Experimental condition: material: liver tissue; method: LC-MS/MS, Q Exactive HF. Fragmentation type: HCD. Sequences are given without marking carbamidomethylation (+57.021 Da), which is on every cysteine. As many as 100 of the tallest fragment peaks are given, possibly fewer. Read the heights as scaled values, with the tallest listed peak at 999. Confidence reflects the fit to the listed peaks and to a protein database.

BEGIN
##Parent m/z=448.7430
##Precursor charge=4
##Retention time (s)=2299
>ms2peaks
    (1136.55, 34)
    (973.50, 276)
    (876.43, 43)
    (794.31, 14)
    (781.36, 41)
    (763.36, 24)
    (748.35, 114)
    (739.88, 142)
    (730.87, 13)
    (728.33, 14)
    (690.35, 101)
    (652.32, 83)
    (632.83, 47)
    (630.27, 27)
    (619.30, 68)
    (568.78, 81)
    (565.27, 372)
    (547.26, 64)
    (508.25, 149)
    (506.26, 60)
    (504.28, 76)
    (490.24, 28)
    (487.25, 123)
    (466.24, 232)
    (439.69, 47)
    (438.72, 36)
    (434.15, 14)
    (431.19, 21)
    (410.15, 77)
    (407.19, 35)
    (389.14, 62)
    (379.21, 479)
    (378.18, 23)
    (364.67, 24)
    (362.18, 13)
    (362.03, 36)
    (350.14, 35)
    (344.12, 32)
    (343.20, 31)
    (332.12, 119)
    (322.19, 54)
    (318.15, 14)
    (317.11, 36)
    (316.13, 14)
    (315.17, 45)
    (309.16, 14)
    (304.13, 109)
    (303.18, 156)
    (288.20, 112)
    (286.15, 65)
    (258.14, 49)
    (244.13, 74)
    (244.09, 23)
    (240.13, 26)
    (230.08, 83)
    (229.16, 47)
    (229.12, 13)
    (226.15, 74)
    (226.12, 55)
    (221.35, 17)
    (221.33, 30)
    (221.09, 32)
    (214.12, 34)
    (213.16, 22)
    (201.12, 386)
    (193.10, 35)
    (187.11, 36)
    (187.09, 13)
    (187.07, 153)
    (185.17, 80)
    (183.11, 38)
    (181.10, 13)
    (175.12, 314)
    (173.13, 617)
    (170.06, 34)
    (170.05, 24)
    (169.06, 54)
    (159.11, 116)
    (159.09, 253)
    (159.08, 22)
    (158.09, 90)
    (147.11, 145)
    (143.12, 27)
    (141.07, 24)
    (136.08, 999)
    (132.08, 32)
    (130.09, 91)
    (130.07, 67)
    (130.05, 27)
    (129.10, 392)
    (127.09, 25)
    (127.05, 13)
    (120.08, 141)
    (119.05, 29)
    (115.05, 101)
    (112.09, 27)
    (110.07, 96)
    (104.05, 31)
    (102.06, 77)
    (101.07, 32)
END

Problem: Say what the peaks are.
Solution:
ion	m/z
y1 +R	175.12
y2 +I	288.20
y4 +SE	504.28
y5 +D	619.30
y6 +E	748.35
y7++ +K	438.72
y8 +P	973.50
y8++	487.25
y9 +Y	1136.55
y9++	568.78
y10++ +K	632.83
y11++ +D	690.35
y12++ +V	739.88
b2 +IS	201.12
y1-NH3	158.09
y4-NH3++	244.13
y12-H2O++	730.87
b2-H2O	183.11
a2	173.13
int LV-CO	185.17
int LV	213.16
int PK	226.15
int KE-H2O	240.13
int KE	258.14
int VDK	343.20
int DKY	407.19
int VDKY	506.26
imm. E	102.06
imm. R-NH3	112.09
imm. Y	136.08

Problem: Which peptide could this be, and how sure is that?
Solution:
  ISLVDKYPKEDSEIR: 99%